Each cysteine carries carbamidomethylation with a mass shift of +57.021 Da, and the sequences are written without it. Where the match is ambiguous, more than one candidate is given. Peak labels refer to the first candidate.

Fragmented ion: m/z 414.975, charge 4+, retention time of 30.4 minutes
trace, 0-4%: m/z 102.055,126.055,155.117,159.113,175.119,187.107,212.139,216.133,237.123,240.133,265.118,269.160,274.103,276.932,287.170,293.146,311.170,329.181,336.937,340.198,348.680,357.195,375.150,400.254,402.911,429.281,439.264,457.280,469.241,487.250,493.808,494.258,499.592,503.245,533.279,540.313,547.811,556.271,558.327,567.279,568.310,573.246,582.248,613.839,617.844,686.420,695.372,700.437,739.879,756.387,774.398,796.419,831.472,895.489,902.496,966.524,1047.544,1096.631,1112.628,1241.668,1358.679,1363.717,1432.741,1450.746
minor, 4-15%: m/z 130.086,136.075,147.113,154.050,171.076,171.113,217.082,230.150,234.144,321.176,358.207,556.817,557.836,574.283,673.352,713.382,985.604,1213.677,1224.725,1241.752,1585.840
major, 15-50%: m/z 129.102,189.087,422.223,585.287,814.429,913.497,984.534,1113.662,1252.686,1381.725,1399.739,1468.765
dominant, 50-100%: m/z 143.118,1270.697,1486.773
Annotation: y1 at 147.113 | y2 at 234.144 | y3 at 321.176 | y4 at 422.223 | y5 at 585.287 | y5(2+) at 293.146 | y6 at 713.382 | y6(2+) at 357.195 | y7 at 814.429 | y8 at 913.497 | y9 at 984.534 | y10 at 1112.628 | y10(2+) at 556.817 | y11 at 1213.677 | y12 at 1270.697 | y13 at 1399.739 | y14 at 1486.773 | y15 at 1585.840 | b2 at 171.113 | b7 at 673.352 | b11(3+) at 358.207 | y1-18 at 129.102 | y1-17 at 130.086 | y2-18 at 216.133 | y5-18 at 567.279 | y6-18 at 695.372 | y6-17(2+) at 348.680 | y7-18 at 796.419 | y8-18 at 895.489 | y9-18 at 966.524 | y10-18(2+) at 547.811 | y12-18 at 1252.686 | y13-18 at 1381.725 | y14-18 at 1468.765 | b3-18 at 240.133 | a2 at 143.118 | a3 at 230.150 | int VS-28 at 159.113 | int TS-18 at 171.076 | int VS at 187.107 | int TS at 189.087 | int SE at 217.082 | int YT-28 at 237.123 | int YT at 265.118 | int GTK-18 at 269.160 | int SEG at 274.103 | int GTK at 287.170 | int SEGT at 375.150 | int TKAV at 400.254 | int TKYT at 494.258 | imm(E) at 102.055 | imm(Y) at 136.075
Sequences that fit:
1) AVSEGTKAVTKYTSSK, 99%
Calculated monoisotopic mass: 1655.8730 Da
Explained intensity: 83%
Backbone bonds with an ion: 15 of 15
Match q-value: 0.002
Precursor neutral mass: 1655.871 Da
Residues whose order the peaks leave open: none

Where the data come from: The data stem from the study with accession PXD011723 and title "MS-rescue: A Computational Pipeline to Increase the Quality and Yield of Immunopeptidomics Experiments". Taxonomy: Homo sapiens. Digestion protocol: none (no protease). MS instrument: Orbitrap Fusion Lumos.